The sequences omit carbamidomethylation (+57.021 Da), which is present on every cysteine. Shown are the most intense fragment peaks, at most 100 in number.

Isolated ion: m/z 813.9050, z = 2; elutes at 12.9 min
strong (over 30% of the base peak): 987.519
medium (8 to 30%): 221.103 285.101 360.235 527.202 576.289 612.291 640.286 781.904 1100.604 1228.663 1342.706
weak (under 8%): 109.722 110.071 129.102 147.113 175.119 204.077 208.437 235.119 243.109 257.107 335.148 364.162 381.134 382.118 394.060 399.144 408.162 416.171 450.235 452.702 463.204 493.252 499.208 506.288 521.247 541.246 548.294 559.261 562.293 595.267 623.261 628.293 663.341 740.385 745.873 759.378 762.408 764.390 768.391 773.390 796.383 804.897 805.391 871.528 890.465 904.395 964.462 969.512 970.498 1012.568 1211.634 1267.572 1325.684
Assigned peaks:
- y1 +R, 175.119
- y3 +GK, 360.235
- y5 +SD, 562.293
- y6 +T, 663.341
- y7 +V, 762.408
- y8 +Q, 890.465
- y9 +P, 987.519
- y10 +I, 1100.604
- y11 +Q, 1228.663
- y12 +N, 1342.706
- y13++ +H, 740.385
- b2 +M(+15.99)H, 285.101
- b3 +N, 399.144
- b4 +Q, 527.202
- b5 +I, 640.286
- b8 +PQV, 964.462
- b11 +TSD, 1267.572
- y9-H2O, 969.512
- y9-NH3, 970.498
- y11-NH3, 1211.634
- y12-NH3, 1325.684
- b2-CH4SO, 221.103
- b3-CH4SO, 335.148
- b3-H2O, 381.134
- b3-NH3, 382.118
- b4-CH4SO, 463.204
- b5-CH4SO, 576.289
- b5-NH3, 623.261
- a2, 257.107
- a4, 499.208
- a5, 612.291
- prec-CH4SO++, 781.904
- prec-H2O++, 804.897
- prec-NH3++, 805.391
- int NQ, 243.109
- int HNQI, 493.252
- int PQVTSD, 628.293
- Imm-H, 110.071
Peptide candidates:
- M(+15.99)HNQIPQVTSDGKR (prob. 99%)
Mods: oxidation on M1; Elemental formula: C66H111N23O23S; Calculated mass: 1625.7944 Da; Share of listed intensity explained: 84%; Bond coverage: 11 of 13; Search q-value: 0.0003; Source protein: ATP-dependent RNA helicase DDX1 (DDX1, Q92499); Position in protein: 387-400; Organism: Homo sapiens; Measured neutral mass: 1625.795 Da

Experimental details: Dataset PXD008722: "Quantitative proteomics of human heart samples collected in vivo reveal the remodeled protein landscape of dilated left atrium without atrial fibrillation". Source species: Homo sapiens. Sample details: material: right atrium biopsy; clinical group: mitral valve regurgitation; fraction: 10. Enzyme used for proteolysis: trypsin. The mass spectrometer used was Q Exactive, with HCD as the fragmentation method.